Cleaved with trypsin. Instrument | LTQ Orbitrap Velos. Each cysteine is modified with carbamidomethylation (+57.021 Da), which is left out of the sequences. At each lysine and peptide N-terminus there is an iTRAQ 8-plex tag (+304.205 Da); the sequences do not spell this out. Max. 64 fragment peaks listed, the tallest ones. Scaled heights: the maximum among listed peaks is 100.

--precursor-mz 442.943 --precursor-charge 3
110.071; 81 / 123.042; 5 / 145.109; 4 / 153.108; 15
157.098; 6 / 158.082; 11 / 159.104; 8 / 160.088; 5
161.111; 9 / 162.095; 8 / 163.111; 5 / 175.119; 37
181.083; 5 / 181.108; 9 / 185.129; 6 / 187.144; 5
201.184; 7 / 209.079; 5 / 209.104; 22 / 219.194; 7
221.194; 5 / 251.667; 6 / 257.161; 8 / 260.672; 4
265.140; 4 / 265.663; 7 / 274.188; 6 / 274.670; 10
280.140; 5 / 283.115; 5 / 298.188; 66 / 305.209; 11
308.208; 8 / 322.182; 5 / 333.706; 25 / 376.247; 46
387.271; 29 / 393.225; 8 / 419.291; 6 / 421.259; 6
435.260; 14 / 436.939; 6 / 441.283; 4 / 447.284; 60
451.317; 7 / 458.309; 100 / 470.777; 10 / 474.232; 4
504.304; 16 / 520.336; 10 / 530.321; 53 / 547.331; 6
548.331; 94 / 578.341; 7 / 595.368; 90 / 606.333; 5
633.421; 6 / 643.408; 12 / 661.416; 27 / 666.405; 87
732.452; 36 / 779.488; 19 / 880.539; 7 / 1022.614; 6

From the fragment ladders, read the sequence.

The precursor m/z of 442.943 at charge 3+ translates to a neutral mass of 1325.807 Da.

y fragments, read from the C-terminus, starting with one water and one proton (19.018):
y1 175.119: +156.101 = R
y2 274.188: +99.069 = V
y3 387.271: +113.083 = L/I
y4 458.309: +71.038 = A
y5 595.368: +137.059 = H
y6 666.405: +71.037 = A
y7 779.488: +113.083 = L/I
y8 880.539: +101.051 = T
Remaining mass between the last y ion and MH+: 446.28 = maybe A + A, after taking off the terminal +304.21

b ions, from the N-terminus, starting at a proton (1.007):
b1 376.247: +375.240 = A with the terminal +304.21
b2 447.284: +71.037 = A
b3 548.331: +101.047 = T
b4 661.416: +113.085 = L/I
b5 732.452: +71.036 = A

The assignment is AATIAHALVR, and calculation gives its mass as 1325.809 Da. Note that the steps do not separate L from I.

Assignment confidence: 99%
Peak assignments:
110.071	imm. H
175.119	y1
181.108	AH-CO internal
185.129	IA internal
209.104	AH internal
257.161	y2-NH3
274.188	y2
280.140	AHA internal
298.188	y5++
333.706	y6++
376.247	b1
387.271	y3
393.225	IAHA internal
419.291	a2
435.260	b6++
436.939	precursor-H2O+++
441.283	y4-NH3
447.284	b2
458.309	y4
470.777	b7++
520.336	a3
530.321	b3-H2O
548.331	b3
578.341	y5-NH3
595.368	y5
633.421	a4
643.408	b4-H2O
661.416	b4
666.405	y6
732.452	b5
779.488	y7
880.539	y8